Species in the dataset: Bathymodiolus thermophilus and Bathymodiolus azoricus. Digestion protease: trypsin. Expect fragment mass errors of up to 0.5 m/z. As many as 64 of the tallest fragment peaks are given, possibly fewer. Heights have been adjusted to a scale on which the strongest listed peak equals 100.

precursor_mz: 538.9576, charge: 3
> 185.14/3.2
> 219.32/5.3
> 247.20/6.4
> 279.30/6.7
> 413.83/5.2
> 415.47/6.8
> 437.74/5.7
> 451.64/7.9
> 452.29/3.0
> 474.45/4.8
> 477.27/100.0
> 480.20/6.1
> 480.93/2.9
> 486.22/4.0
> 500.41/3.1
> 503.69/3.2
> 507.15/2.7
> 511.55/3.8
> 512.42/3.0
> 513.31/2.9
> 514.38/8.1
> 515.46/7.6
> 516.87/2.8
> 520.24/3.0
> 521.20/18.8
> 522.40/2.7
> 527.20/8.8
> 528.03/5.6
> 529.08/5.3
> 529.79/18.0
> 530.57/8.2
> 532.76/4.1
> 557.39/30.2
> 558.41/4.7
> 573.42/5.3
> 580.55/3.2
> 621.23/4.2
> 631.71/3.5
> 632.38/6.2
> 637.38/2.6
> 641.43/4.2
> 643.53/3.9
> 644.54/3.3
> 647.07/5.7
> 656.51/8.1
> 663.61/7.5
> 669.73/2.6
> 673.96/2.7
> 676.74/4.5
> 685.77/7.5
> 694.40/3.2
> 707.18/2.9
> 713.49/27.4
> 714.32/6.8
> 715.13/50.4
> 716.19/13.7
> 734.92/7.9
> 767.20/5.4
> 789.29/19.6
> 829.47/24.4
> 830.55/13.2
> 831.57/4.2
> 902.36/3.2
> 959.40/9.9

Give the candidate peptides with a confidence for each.
#1 ALEGDTSDIGVPSIIK (confident)

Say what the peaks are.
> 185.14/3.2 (b2)
> 219.32/5.3 (?)
> 247.20/6.4 (?)
> 279.30/6.7 (?)
> 413.83/5.2 (y8 2+)
> 415.47/6.8 (?)
> 437.74/5.7 (?)
> 451.64/7.9 (?)
> 452.29/3.0 (?)
> 474.45/4.8 (?)
> 477.27/100.0 (?)
> 480.20/6.1 (b10 2+)
> 480.93/2.9 (?)
> 486.22/4.0 (b5)
> 500.41/3.1 (?)
> 503.69/3.2 (?)
> 507.15/2.7 (?)
> 511.55/3.8 (?)
> 512.42/3.0 (?)
> 513.31/2.9 (?)
> 514.38/8.1 (?)
> 515.46/7.6 (?)
> 516.87/2.8 (?)
> 520.24/3.0 (?)
> 521.20/18.8 (?)
> 522.40/2.7 (?)
> 527.20/8.8 (?)
> 528.03/5.6 (?)
> 529.08/5.3 (?)
> 529.79/18.0 (b11 2+)
> 530.57/8.2 (?)
> 532.76/4.1 (?)
> 557.39/30.2 (y5)
> 558.41/4.7 (y5 isotope)
> 573.42/5.3 (?)
> 580.55/3.2 (?)
> 621.23/4.2 (?)
> 631.71/3.5 (?)
> 632.38/6.2 (?)
> 637.38/2.6 (?)
> 641.43/4.2 (?)
> 643.53/3.9 (?)
> 644.54/3.3 (?)
> 647.07/5.7 (?)
> 656.51/8.1 (y6)
> 663.61/7.5 (?)
> 669.73/2.6 (?)
> 673.96/2.7 (?)
> 676.74/4.5 (?)
> 685.77/7.5 (?)
> 694.40/3.2 (?)
> 707.18/2.9 (?)
> 713.49/27.4 (y7)
> 714.32/6.8 (y7 isotope)
> 715.13/50.4 (?)
> 716.19/13.7 (?)
> 734.92/7.9 (b15 2+)
> 767.20/5.4 (?)
> 789.29/19.6 (b8)
> 829.47/24.4 (?)
> 830.55/13.2 (?)
> 831.57/4.2 (?)
> 902.36/3.2 (b9)
> 959.40/9.9 (b10)